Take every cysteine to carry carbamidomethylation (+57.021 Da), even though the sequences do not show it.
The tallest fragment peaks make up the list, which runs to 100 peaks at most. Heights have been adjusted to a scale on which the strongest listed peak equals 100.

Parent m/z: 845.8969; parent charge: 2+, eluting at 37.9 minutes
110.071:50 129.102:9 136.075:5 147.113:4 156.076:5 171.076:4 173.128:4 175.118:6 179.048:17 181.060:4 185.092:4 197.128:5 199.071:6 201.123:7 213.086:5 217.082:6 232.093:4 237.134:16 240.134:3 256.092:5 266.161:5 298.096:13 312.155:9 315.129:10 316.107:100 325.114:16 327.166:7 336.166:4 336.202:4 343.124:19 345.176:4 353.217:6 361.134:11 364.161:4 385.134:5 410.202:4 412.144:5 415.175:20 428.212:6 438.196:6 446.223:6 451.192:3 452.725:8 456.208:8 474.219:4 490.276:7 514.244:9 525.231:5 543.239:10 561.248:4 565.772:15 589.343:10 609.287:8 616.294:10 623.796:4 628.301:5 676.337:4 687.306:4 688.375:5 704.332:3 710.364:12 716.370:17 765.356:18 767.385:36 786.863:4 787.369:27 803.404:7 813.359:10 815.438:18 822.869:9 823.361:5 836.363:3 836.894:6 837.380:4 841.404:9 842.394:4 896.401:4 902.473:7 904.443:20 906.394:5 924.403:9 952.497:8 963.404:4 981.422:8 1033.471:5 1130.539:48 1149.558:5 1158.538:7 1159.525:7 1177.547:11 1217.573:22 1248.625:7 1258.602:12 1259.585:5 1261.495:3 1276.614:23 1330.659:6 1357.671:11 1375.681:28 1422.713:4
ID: ESGSLSPEHGPVVVHC (0.99)
PTMs: only the fixed ones
Molecular formula: C71H111N21O25S
Theoretical neutral mass: 1689.7781 Da
Precursor error: +0.7 ppm
Bond coverage: 11 of 15
Protein: Tyrosine-protein phosphatase non-receptor type 1 (PTPN1, P18031)
Stretches of unproven order: E1-S2, G3-S4, P7-E8, P11-V12
Fragment assignments: 110.071: H immonium; 173.128: internal-SL-CO; 179.048: y1; 185.092: internal-SP; 197.128: internal-PV; 199.071: b2-H2O; 201.123: internal-SL; 217.082: b2; 232.093: internal-SGS; 237.134: internal-VH; 256.092: b3-H2O; 298.096: y2-H2O; 316.107: y2; 336.202: internal-VVH; 343.124: b4-H2O; 345.176: internal-SGSL; 353.217: internal-GPVV; 361.134: b4; 364.161: internal-PEH; 415.175: y3; 446.223: a5; 451.192: internal-SPEH; 452.725: y8++; 456.208: b5-H2O; 474.219: b5; 514.244: y4; 543.239: b6-H2O; 561.248: b6; 565.772: y10++; 609.287: y11++; 710.364: y6; 767.385: y7; 836.894: prec-H2O++; 837.380: prec-NH3++; 904.443: y8; 906.394: b9-H2O; 924.403: b9; 981.422: b10; 1130.539: y10; 1149.558: a12; 1159.525: b12-H2O; 1177.547: b12; 1217.573: y11; 1248.625: a13; 1258.602: b13-H2O; 1276.614: b13; 1330.659: y12; 1357.671: b14-H2O; 1375.681: b14

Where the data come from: Organism of origin: Homo sapiens. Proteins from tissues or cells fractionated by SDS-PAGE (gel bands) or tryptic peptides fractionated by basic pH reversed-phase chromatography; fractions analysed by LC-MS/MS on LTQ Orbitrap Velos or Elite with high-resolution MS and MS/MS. Conditions of this sample: clinical group: histologically normal; time: adult; material: B cells; extract: basic reversed-phase peptide fractionation; method: basic reversed-phase fractionation, LTQ Orbitrap Elite; fraction: 22. Fragment ions were generated by HCD.